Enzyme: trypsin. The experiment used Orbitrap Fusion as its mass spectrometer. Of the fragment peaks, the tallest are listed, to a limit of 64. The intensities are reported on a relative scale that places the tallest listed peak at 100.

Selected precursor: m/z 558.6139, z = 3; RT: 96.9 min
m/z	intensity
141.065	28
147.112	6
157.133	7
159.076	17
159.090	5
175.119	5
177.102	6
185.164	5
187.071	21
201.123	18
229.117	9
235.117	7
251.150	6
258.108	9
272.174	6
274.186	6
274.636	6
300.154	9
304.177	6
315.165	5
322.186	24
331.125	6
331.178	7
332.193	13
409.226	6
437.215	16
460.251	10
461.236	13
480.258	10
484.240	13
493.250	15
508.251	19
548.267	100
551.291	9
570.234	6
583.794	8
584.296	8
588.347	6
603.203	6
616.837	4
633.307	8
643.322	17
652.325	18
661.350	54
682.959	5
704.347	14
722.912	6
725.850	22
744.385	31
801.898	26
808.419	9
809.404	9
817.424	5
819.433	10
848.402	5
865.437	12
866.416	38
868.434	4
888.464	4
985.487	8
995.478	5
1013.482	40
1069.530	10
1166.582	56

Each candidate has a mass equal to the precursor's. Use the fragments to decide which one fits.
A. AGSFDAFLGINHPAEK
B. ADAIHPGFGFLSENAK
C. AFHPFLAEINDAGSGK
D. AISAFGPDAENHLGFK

B fits best.

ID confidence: 99%
Assigned peaks:
m/z 147.112: y1
m/z 159.076: a2
m/z 187.071: b2
m/z 201.123: y2-NH3
m/z 235.117: internal-HP
m/z 251.150: internal-IH
m/z 258.108: b3
m/z 274.636: y5++
m/z 300.154: internal-DAI
m/z 315.165: y3-NH3
m/z 322.186: internal-AIH
m/z 331.125: internal-SEN
m/z 331.178: y6++
m/z 332.193: y3
m/z 437.215: internal-DAIH
m/z 461.236: y4
m/z 480.258: a5
m/z 508.251: b5
m/z 548.267: y5
m/z 583.794: y11++
m/z 584.296: y11++ isotope
m/z 643.322: y12-H2O++
m/z 652.325: y12++
m/z 661.350: y6
m/z 744.385: y14++
m/z 801.898: y15++
m/z 808.419: y7
m/z 848.402: b9-H2O
m/z 865.437: y8
m/z 866.416: b9
m/z 985.487: a10
m/z 995.478: b10-H2O
m/z 1013.482: b10
m/z 1069.530: y10
m/z 1166.582: y11